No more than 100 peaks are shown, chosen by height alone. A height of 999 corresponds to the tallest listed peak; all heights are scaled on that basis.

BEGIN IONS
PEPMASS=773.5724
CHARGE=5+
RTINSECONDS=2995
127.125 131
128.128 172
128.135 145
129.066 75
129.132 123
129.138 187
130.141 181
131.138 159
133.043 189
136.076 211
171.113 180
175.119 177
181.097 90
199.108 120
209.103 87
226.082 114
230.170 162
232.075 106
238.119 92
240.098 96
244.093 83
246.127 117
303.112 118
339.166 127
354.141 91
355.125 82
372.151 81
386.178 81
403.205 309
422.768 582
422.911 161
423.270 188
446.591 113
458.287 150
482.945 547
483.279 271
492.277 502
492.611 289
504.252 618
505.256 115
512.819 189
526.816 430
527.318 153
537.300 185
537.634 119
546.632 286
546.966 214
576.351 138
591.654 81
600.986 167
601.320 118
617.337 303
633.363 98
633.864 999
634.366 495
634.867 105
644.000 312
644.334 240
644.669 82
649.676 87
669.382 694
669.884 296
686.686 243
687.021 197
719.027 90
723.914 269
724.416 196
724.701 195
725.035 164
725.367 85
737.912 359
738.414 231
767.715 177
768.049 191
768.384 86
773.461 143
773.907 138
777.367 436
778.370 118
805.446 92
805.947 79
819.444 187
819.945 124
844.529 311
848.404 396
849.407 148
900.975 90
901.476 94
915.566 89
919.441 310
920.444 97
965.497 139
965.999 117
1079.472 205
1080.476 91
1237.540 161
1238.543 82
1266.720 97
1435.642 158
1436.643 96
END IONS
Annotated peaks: 175.12: y1+; 403.21: y4+; 504.25: y5+; 617.34: y6+; 777.37: y7+; 848.40: y8+; 919.44: y9+; 1079.47: y10+; 1237.54: y12+; 1435.64: y14+; 844.53: b4+; 422.77: b4++; 915.57: b5+; 458.29: b5++; 526.82: b6++; 576.35: b7++; 1266.72: b8+; 633.86: b8++; 422.91: b8+++; 669.38: b9++; 446.59: b9+++; 737.91: b10++; 492.28: b10+++; 819.44: b11++; 546.63: b11+++; 900.98: b12++; 600.99: b12+++; 965.50: b13++; 644.00: b13+++; 686.69: b14+++; 724.70: b15+++; 767.72: b16+++; 386.18: y4-NH3+; 171.11: internal-PT-CO; 181.10: internal-PT-H2O; 199.11: internal-PT; 209.10: internal-AH; 226.08: internal-NE-H2O; 232.08: internal-C(cam)A; 244.09: internal-NE; 303.11: internal-C(cam)AA; 354.14: internal-EQN-H2O; 372.15: internal-EQN; 133.04: imm(C(cam)); 136.08: imm(Y); 230.17: tag ion; 127.13: reporter; 128.13: reporter; 128.14: reporter; 129.13: reporter; 129.14: reporter; 130.14: reporter; 131.14: reporter; 423.27: b4++ isotope; 492.61: b10+++ isotope; 505.26: y5+ isotope; 527.32: b6++ isotope; 546.97: b11+++ isotope; 601.32: b12+++ isotope; 634.37: b8++ isotope; 634.87: b8++ 2nd isotope; 644.33: b13+++ isotope; 644.67: b13+++ 2nd isotope; 669.88: b9++ isotope; 687.02: b14+++ isotope; 725.04: b15+++ isotope; 725.37: b15+++ 2nd isotope; 738.41: b10++ isotope; 768.05: b16+++ isotope; 768.38: b16+++ 2nd isotope; 778.37: y7+ isotope; 819.95: b11++ isotope; 849.41: y8+ isotope; 901.48: b12++ isotope; 920.44: y9+ isotope; 966.00: b13++ isotope; 1080.48: y10+ isotope; 1238.54: y12+ isotope; 1436.64: y14+ isotope
Matches:
1. (tmt)-K(tmt)AADAHVDAHYYEQNEQPTGTC(cam)AAC(cam)ITGGNR	firm, 99%
Mods: a TMT 6/10/11-plex tag on the N-terminus, a TMT 6/10/11-plex tag on K1, carbamidomethylation on C22 and carbamidomethylation on C25; Formula: C156[13C]8H253N47[15N]2O55S2; Precursor error: +2.6 ppm; Bond coverage: 23 of 30; Source protein: Adenosine kinase (Adk, P55264); Taxon: Mus musculus; Residues whose order the peaks leave open: K1-D4, P18-T19, G20-T21, G28-N30

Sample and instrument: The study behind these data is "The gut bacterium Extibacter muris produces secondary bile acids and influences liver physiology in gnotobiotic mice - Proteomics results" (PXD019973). The biological source of the sample is Mus musculus. The sample: material: liver. The peptides result from digestion with trypsin. MS instrument: Q Exactive HF.